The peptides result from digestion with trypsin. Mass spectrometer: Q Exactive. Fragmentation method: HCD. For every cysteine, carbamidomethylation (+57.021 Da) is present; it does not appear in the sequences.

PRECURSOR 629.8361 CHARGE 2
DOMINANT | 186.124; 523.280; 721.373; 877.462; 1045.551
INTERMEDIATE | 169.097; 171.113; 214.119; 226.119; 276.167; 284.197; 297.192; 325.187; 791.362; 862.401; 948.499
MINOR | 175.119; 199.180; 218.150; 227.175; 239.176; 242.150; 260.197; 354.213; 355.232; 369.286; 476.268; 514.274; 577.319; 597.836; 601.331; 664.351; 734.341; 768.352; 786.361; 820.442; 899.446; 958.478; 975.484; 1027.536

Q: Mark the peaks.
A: 169.097 is int PA, 186.124 is a2, 214.119 is b2, 226.119 is int PAG, 260.197 is y2, 325.187 is int VPAG, 476.268 is y4, 514.274 is y11-18(2+), 523.280 is y11(2+), 577.319 is y5, 664.351 is y6, 721.373 is y7, 820.442 is y8, 877.462 is y9, 948.499 is y10, 1027.536 is y11-18, 1045.551 is y11

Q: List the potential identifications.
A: NVPAGVGSTSEIK
Confidence: 99%

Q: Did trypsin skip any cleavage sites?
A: Count: 0.